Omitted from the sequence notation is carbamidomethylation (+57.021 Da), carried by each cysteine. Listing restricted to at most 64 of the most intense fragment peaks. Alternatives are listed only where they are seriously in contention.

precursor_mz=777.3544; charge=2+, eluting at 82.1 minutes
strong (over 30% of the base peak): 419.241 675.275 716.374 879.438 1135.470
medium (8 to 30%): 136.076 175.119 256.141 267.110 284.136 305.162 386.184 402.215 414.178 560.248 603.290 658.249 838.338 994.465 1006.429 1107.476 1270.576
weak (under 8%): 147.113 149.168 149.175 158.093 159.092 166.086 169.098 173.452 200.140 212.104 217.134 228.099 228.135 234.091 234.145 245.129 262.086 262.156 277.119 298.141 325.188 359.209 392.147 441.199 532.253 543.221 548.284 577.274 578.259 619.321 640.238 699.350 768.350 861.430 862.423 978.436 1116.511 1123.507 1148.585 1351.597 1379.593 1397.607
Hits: no peptide assigned
Neutral mass: 1552.694 Da

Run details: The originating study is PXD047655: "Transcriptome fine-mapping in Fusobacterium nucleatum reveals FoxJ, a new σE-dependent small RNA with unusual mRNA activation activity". The material is from Fusobacterium nucleatum subsp. nucleatum ATCC 23726. Experimental condition: strain: ATCC 23726; material: cells; genome: NZ_CP028109.1. Digestion protease: trypsin. Instrument: Orbitrap Fusion (fragmentation by HCD).